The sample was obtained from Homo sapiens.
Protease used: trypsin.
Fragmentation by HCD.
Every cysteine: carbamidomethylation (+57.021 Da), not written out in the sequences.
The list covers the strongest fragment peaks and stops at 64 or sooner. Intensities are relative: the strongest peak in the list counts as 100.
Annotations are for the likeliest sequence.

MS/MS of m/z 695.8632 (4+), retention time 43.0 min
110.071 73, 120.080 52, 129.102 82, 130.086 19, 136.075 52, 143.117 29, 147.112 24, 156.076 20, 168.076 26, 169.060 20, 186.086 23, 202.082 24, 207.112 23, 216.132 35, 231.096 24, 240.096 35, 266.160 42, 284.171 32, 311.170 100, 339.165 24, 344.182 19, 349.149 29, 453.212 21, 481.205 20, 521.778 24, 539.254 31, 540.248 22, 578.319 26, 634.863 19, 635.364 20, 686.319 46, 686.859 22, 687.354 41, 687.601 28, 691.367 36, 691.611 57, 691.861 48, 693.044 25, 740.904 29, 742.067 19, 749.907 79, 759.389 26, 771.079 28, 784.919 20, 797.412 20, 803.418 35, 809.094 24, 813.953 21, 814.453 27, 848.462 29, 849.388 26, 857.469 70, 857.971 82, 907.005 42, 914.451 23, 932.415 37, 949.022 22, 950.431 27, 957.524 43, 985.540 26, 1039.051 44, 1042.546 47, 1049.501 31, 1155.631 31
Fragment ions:
147.112 y1
284.171 y2
985.540 y9
1042.546 y10
521.778 y10++
1155.631 y11
578.319 y11++
634.863 y12++
749.907 y14++
813.953 y15++
857.469 y16++
907.005 y17++
957.524 y18++
1039.051 y19++
693.044 y19+++
742.067 y20+++
771.079 y21+++
809.094 y22+++
186.086 b2
129.102 y1-H2O
130.086 y1-NH3
266.160 y2-H2O
740.904 y14-H2O++
848.462 y16-H2O++
949.022 y18-NH3++
168.076 b2-H2O
169.060 b2-NH3
240.096 b3-NH3
339.165 b4-NH3
453.212 b5-NH3
539.254 b6-H2O
686.319 b7-H2O
849.388 b8-H2O
950.431 b9-H2O
1049.501 b10-H2O
691.367 parent-H2O++++
691.611 parent-NH3++++
202.082 internal NS
216.132 internal SK
231.096 internal TE
344.182 internal TEI
349.149 internal NSF
110.071 imm. H
120.080 imm. F
136.075 imm. Y
635.364 y12++ iso1
691.861 parent-NH3++++ iso1
814.453 y15++ iso1
857.971 y16++ iso1
Candidates:
1. QGAVNSFYTVSKTEILGGGRFGQVHK | 99%
Bond coverage: 16 of 25
Protein match: Myosin light chain kinase family member 4 (MYLK4, Q86YV6)
Neutral mass: 2779.424 Da
Stretches of unproven order: Q1-G2, A3-V4, T13-E14, G18-V24